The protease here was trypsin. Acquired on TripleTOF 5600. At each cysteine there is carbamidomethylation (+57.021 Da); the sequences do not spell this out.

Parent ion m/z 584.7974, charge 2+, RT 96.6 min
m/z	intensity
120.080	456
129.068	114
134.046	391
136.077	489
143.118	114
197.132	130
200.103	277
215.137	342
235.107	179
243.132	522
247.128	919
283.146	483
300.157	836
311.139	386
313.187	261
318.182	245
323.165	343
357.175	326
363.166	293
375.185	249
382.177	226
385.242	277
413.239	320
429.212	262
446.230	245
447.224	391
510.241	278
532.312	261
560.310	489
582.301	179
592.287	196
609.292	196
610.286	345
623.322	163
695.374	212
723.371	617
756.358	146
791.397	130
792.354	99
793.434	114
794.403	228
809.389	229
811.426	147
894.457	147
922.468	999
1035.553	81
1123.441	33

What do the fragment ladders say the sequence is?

At charge 2+, a precursor m/z of 584.7974 gives a neutral mass of 1167.580 Da.

The y-ion series, read from the C-terminus, with a start of 19.018 (water plus a proton):
y1 134.046: +115.028 = D
y2 247.128: +113.082 = L/I
y3 375.185: +128.057 = Q
y4 446.230: +71.045 = A
y5 609.292: +163.062 = Y
y6 756.358: +147.066 = F
Delta (MH+ - last y): 412.23 = an unassigned stretch

Starting from a proton (1.007), the b series reads from the N-terminus:
b2 243.132: +242.125 = possibly E + L/I, or K + N (order not shown)
b3 300.157: +57.025 = G
b4 413.239: +113.082 = L/I
b5 560.310: +147.071 = F
b6 723.371: +163.061 = Y
b7 794.403: +71.032 = A
b8 922.468: +128.065 = Q
b9 1035.553: +113.085 = L/I
MH+ less water exceeds the last b ion by 115.02, corresponding to D

The steps fix [gap 242.125]GLFYAQLD, where a mass stands for residues that they leave open. I and L are not distinguished.

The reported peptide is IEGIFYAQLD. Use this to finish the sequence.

242.125 Da is IE, whose residues add up to 242.127.
Peptide mass: 1167.581 Da (calculated).

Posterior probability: 0.99
Assignments:
* 922.468 = b(8)
* 247.128 = y(2)
* 300.157 = b(3)
* 723.371 = b(6)
* 243.132 = b(2)
* 136.077 = imm Y
* 560.310 = b(5)
* 283.146 = int FY-CO
* 120.080 = imm F
* 134.046 = y(1)
* 447.224 = int EGIF
* 311.139 = int FY
* 215.137 = a(2)
* 357.175 = y(3)-H2O
* 413.239 = b(4)
* 363.166 = int YAQ
* 200.103 = int AQ
* 385.242 = a(4)
* 313.187 = int AQL
* 532.312 = a(5)
* 375.185 = y(3)
* 446.230 = y(4)
* 318.182 = int GIF
* 794.403 = b(7)
* 382.177 = int FYA
* 695.374 = a(6)
* 609.292 = y(5)
* 235.107 = int YA
* 756.358 = y(6)
* 1035.553 = b(9)